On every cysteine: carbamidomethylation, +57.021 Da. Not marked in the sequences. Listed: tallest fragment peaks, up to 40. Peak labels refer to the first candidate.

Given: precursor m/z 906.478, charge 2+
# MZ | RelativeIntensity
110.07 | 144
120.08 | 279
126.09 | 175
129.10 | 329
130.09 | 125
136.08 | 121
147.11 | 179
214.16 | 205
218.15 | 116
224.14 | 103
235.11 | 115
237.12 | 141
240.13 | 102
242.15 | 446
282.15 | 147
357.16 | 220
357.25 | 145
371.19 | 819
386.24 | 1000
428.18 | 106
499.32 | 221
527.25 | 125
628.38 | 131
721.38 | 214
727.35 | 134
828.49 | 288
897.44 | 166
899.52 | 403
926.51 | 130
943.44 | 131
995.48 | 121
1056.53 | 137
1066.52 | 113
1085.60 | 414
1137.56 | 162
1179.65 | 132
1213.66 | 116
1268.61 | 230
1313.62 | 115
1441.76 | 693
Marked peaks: y1 at 147.11, y2 at 218.15, y4 at 386.24, y5 at 499.32, y8 at 828.49, y9 at 899.52, y10 at 1085.60, y11 at 1213.66, y13 at 1441.76, y13++ at 721.38, b2 at 242.15, b3 at 371.19, b6 at 727.35, b11 at 1313.62, y1-H2O at 129.10, y1-NH3 at 130.09, b2-H2O at 224.14, b9-H2O++ at 527.25, a2 at 214.16, int PAA at 240.13, int PMQ at 357.16
Interpretation: [Acetyl]-KAEPMQWASLELPAAK
Chance of being right: 0.90
PTMs: acetylation on the N-terminus | Calculated monoisotopic mass: 1810.9288 Da | Share of listed intensity explained: 69% | Source protein: Cysteine and histidine-rich domain-containing protein 1 (CHORDC1, Q9UHD1) | Location: 306-321 | Observed mass: 1810.941 Da | Order not fixed by the main ion series: K1-A2, P4-M5, S9-E11, P13-A14

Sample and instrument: This sample is of Homo sapiens origin. The digest was prepared with trypsin. Fragmentation: HCD.